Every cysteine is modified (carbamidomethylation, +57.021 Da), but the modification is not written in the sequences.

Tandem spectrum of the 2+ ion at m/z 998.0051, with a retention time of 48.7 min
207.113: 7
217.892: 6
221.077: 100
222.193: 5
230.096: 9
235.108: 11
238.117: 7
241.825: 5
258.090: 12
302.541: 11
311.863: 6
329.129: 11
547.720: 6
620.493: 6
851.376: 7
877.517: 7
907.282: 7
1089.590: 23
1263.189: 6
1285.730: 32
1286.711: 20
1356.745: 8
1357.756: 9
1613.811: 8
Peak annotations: a2 207.113 | b2 235.108 | int PCA 329.129 | y7 877.517 | y9 1089.590 | y11 1285.730 | y12 1356.745 | y12 isotope 1357.756 | y14 1613.811
Best hit: SFFPCAPVPDFVETLIR (prob. 0.90)
Mods: only the fixed ones
Precursor error: -0.8 ppm
Explained intensity: 35%
Backbone bonds with an ion: 6 of 16
From protein: Rhoptry protein ROP5 (TGVEG_442220, V4Z6U8)
Order not shown by the fragments: S1-F2, P4-C5, P7-V8, P9-D10, F11-R17

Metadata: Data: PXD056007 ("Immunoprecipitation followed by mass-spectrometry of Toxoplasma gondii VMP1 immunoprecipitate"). The sample was prepared from Toxoplasma gondii RH. Sample details: strain: RH TIR1; material: tachyzoites grown in human foreskin fibroblasts; genotype: VMP1 auxin-inducible degron, HA-tagged; treatment: no auxin (IAA); time: 48 h post-infection; extract: anti-HA immunoprecipitate. Enzyme used for proteolysis: trypsin. Instrument used: Q Exactive HF. Fragmentation used: HCD.